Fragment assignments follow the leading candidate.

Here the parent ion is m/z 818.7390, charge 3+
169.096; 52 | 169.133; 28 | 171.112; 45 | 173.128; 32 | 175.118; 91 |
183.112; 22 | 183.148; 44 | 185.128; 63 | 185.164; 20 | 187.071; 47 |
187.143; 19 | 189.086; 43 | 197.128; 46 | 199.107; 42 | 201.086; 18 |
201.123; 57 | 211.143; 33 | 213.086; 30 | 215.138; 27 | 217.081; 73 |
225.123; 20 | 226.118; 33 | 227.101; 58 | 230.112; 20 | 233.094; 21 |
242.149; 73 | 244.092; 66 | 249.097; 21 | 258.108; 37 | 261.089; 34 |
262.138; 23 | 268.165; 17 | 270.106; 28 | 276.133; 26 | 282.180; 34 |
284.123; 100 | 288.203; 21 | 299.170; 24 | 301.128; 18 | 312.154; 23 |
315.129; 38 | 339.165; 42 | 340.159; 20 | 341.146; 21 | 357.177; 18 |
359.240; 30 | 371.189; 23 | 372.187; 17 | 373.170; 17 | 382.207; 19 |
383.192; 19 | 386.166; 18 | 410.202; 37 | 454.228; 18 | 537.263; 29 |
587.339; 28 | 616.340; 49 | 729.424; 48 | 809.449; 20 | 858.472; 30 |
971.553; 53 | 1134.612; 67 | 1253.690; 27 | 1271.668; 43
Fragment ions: 175.118 is y1, 185.128 is b2, 242.149 is b3, 244.092 is internal-GAD, 258.108 is internal-ADA, 284.123 is internal-PEG, 315.129 is internal-GADA, 357.177 is internal-LGAD, 359.240 is y3, 371.189 is internal-ELGA, 410.202 is b5-H2O, 616.340 is y6, 729.424 is y7, 858.472 is y8, 971.553 is y9, 1134.612 is y10, 1271.668 is y11
Ranking:
  ALGADAAPEGMAQHYLELGAEIAR [0.90]
Modified residues: none
Calculated mass: 2453.2009 Da
Mass error: -2.3 ppm
Explained intensity: 38%
Protein's organism: Homo sapiens
Neutral mass: 2453.195 Da

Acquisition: The sample analysed here came from Homo sapiens. The study asks whether protein cargo in exosomes stays ubiquitylated, by profiling the proteome and ubiquitylation sites of human urinary exosomes. Exosome proteins were fractionated and analysed as a total proteome. Ubiquitin-remnant peptides were enriched by immunoprecipitation to map ubiquitylation sites and linkage types. Sample conditions: material: urinary exosomes. Note that fragmentation was by HCD.